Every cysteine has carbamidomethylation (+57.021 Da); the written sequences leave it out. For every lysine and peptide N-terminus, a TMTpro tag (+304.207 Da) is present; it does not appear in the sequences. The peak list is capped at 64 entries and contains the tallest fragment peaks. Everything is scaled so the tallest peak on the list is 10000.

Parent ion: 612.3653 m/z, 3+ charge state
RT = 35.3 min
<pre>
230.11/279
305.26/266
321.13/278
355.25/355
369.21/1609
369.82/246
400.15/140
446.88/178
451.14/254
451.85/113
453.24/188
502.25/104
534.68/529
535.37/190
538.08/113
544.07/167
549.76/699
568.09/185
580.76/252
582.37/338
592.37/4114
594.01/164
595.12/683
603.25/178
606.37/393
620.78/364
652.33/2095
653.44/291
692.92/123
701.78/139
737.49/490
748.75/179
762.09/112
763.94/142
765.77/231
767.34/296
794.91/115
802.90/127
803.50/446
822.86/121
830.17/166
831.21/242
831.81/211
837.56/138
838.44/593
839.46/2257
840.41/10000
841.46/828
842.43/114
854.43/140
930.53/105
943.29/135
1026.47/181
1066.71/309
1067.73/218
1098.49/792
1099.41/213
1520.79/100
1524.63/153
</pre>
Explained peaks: 592.37 -> b5(2+), 652.33 -> y4, 369.21 -> b1(2+), 1098.49 -> y8, 549.76 -> y8(2+), 534.68 -> b4(2+), 737.49 -> b1, 606.37 -> precursor-H2O(3+), 620.78 -> b6(2+), 767.34 -> y5, 653.44 -> y4 M+1, 451.14 -> y1, 1099.41 -> y8 M+1
Candidate: KPAYDGGSK (confidence 0.99)
Modified residues: only the fixed ones; Formula: C64[13C]21H138N14[15N]6O23; Theoretical neutral mass: 1834.0770 Da; Mass error: -1.6 ppm; Matched intensity: 36%; Protein: Titin (TTN, Q8WZ42); Location: 25552-25560; Taxon: Homo sapiens; Residues the ladder does not order: P2-Y4, G7-S8

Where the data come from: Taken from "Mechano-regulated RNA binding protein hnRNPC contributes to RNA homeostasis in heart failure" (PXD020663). The sample was sourced from Homo sapiens. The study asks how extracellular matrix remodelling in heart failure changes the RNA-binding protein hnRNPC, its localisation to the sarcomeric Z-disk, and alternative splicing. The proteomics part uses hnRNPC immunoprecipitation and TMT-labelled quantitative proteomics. FASP tryptic digestion, TMTpro 16-plex or TMT 10-plex labelling, basic reversed-phase prefractionation into 10 concatenated fractions, nanoLC on C18 Orbitrap Fusion Lumos, data-dependent SPS-MS3 reporter quantitation. The digest was prepared with trypsin. The instrument in this experiment was Orbitrap Fusion Lumos; ions were fragmented by CID. Fragment tolerance: 0.5 m/z.